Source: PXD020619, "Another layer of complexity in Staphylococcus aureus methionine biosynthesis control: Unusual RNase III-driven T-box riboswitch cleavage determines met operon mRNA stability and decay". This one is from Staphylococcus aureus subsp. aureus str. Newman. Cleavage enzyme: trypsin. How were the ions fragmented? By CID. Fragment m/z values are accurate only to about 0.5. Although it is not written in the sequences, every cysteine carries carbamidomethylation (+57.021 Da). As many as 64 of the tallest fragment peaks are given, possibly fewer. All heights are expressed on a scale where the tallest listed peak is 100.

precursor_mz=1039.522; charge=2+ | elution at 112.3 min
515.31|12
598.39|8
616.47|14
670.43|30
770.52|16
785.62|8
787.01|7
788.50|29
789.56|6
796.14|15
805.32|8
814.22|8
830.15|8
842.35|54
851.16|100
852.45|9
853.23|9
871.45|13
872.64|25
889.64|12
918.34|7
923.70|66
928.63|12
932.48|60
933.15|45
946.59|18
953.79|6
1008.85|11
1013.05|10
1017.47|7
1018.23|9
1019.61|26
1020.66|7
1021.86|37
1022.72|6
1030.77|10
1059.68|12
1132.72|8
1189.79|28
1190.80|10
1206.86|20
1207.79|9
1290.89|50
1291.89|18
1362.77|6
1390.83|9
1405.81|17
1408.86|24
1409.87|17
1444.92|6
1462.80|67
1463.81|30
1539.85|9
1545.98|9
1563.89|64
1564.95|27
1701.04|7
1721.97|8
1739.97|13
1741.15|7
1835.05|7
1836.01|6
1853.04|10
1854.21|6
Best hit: TIYHTGDTGLFSDMSLIAK(+8) (confidence 99%)
Modifications: a heavy SILAC label on K19 | Molecular formula: C86[13C]6H144N20[15N]2O30S | Species: Staphylococcus aureus | Observed mass: 2077.029 Da
Peak labels:
515.31|12 "b4"
598.39|8 "b5-H2O"
616.47|14 "b5"
670.43|30 "y6"
770.52|16 "b7-H2O"
785.62|8 "y7"
787.01|7 "unknown"
788.50|29 "b7"
789.56|6 "b7 isotope"
796.14|15 "unknown"
805.32|8 "unknown"
814.22|8 "b15^2+"
830.15|8 "unknown"
842.35|54 "unknown"
851.16|100 "y16^2+"
852.45|9 "unknown"
853.23|9 "unknown"
871.45|13 "b8-H2O"
872.64|25 "y8"
889.64|12 "b8"
918.34|7 "unknown"
923.70|66 "y17-H2O^2+"
928.63|12 "b9-H2O"
932.48|60 "y17^2+"
933.15|45 "unknown"
946.59|18 "b9"
953.79|6 "unknown"
1008.85|11 "unknown"
1013.05|10 "unknown"
1017.47|7 "unknown"
1018.23|9 "unknown"
1019.61|26 "y9"
1020.66|7 "y9 isotope"
1021.86|37 "unknown"
1022.72|6 "unknown"
1030.77|10 "precursor-H2O^2+"
1059.68|12 "b10"
1132.72|8 "y10"
1189.79|28 "y11"
1190.80|10 "y11 isotope"
1206.86|20 "b11"
1207.79|9 "b11 isotope"
1290.89|50 "y12"
1291.89|18 "y12 isotope"
1362.77|6 "unknown"
1390.83|9 "b13-H2O"
1405.81|17 "y13"
1408.86|24 "b13"
1409.87|17 "b13 isotope"
1444.92|6 "y14-H2O"
1462.80|67 "y14"
1463.81|30 "y14 isotope"
1539.85|9 "b14"
1545.98|9 "y15-H2O"
1563.89|64 "y15"
1564.95|27 "y15 isotope"
1701.04|7 "y16"
1721.97|8 "b16-H2O"
1739.97|13 "b16"
1741.15|7 "b16 isotope"
1835.05|7 "b17-H2O"
1836.01|6 "unknown"
1853.04|10 "b17"
1854.21|6 "b17 isotope"